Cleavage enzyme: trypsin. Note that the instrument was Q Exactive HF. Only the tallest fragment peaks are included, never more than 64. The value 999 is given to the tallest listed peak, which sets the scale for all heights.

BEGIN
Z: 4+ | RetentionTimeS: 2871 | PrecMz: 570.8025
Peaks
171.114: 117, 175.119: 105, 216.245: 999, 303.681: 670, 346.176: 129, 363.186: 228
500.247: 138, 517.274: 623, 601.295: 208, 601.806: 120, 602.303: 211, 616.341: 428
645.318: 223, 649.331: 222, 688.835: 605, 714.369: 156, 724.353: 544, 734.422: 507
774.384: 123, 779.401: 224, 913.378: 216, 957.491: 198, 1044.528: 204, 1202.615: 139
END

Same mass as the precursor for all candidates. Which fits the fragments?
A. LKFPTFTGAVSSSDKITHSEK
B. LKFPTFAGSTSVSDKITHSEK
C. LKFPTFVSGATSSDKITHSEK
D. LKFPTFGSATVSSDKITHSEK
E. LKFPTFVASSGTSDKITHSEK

E, namely LKFPTFVASSGTSDKITHSEK.

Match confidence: 0.99
Peak assignments:
* 171.114 = int(VA)
* 346.176 = int(FPT)
* 363.186 = y_3
* 500.247 = y_4
* 601.295 = y_5
* 601.806 = y_11 2+
* 645.318 = y_12 2+
* 688.835 = y_13 2+
* 714.369 = y_6
* 724.353 = y_14 2+
* 734.422 = b_6
* 957.491 = y_8
* 1044.528 = y_9
* 1202.615 = y_11